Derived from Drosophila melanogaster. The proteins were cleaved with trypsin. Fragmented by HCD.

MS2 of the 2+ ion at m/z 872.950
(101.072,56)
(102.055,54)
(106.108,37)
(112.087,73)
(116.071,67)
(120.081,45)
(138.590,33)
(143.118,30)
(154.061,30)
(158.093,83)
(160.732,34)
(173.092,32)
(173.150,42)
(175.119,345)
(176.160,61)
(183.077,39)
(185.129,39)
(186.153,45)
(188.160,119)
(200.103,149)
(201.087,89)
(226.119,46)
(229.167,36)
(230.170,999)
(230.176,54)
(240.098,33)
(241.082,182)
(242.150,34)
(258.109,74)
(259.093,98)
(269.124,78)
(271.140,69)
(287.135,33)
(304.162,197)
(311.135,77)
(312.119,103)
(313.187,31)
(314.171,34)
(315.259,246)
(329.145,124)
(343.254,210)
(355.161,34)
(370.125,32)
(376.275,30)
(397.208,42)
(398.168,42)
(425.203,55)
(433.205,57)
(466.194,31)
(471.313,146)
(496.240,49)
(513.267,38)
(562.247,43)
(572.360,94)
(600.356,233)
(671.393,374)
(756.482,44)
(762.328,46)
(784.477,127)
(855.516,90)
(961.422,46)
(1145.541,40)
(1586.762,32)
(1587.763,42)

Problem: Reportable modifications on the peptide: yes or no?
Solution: Yes - a TMT 6/10/11-plex tag on the N-terminus.

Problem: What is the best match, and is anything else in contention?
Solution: [TMT6plex]-IQEAIAQAEEEER
P(correct): 99%
Also possible: -

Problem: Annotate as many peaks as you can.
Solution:
immonium Q: 101.072
immonium E: 102.055
immonium R-NH3: 112.087
y1-NH3: 158.093
y1: 175.119
intact tag: 230.170
int. AQA: 271.140
y2-NH3: 287.135
y2: 304.162
int. QEA-H2O: 311.135
int. IAQ: 313.187
int. EAI: 314.171
a1: 315.259
int. QEA: 329.145
b1: 343.254
y3: 433.205
b2: 471.313
y4: 562.247
a3: 572.360
b3: 600.356
b4: 671.393
a5: 756.482
y6: 762.328
b5: 784.477
b6: 855.516
y8: 961.422
y10: 1145.541

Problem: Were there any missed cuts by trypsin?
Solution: No site was missed.

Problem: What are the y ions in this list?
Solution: y1, y2, y3, y4, y6, y8 and y10.

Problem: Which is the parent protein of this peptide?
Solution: Hsp90 co-chaperone Cdc37 (Cdc37, Q24276), residues 267 to 279.